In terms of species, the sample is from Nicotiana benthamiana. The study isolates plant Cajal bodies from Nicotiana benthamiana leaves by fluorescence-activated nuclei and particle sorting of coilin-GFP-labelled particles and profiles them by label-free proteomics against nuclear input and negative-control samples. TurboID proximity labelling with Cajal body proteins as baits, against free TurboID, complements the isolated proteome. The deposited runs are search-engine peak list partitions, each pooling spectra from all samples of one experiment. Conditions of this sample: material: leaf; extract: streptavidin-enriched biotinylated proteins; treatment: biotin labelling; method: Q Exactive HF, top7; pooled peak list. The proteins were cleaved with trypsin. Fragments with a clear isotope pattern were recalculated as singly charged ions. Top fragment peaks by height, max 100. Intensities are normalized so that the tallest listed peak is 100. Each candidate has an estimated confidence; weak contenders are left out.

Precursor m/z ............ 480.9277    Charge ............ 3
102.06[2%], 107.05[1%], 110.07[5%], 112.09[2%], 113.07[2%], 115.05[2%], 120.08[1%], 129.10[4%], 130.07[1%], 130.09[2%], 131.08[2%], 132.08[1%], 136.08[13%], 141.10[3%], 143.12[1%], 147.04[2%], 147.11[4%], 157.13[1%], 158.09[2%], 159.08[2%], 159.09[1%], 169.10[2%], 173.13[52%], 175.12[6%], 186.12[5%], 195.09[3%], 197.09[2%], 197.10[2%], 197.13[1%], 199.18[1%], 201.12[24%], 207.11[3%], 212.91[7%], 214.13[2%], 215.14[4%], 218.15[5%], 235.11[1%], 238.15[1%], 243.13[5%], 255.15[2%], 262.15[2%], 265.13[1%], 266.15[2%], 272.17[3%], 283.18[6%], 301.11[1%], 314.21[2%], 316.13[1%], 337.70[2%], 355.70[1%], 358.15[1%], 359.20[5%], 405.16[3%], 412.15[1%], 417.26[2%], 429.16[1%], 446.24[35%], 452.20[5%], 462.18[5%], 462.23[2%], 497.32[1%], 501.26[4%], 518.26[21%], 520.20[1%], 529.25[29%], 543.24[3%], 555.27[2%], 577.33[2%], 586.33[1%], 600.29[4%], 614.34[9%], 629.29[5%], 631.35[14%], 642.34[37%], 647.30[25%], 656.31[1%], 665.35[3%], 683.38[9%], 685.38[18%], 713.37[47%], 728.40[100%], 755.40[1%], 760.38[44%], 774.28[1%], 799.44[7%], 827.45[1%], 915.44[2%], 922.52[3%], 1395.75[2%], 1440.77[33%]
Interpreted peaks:
102.06 → immonium E
112.09 → immonium R-NH3
141.10 → internal-AP-CO
158.09 → y1-NH3
159.09 → immonium W
169.10 → internal-AP
175.12 → y1
197.10 → b2-NH3
214.13 → b2
215.14 → internal-EL-CO
243.13 → internal-EL
255.15 → y2-NH3
265.13 → b4++
272.17 → y2
283.18 → internal-PK(+57.02)
316.13 → internal-WE
355.70 → y6-H2O++
359.20 → y3
446.24 → y4
501.26 → a4
529.25 → b4
614.34 → a5
631.35 → y5
642.34 → b5
685.38 → a6
713.37 → b6
728.40 → y6
799.44 → y7
1440.77 → p
Ranked matches:
  GRWELAPK(+57.02)SSPR (probable)
PTMs: carbamidomethylation on K8; Chemical formula: C63H101N21O18; Monoisotopic mass: 1439.7633 Da; Backbone bonds with an ion: 9 of 11; Observed mass: 1439.761 Da; Stretches of unproven order: G1-R2, W3-E4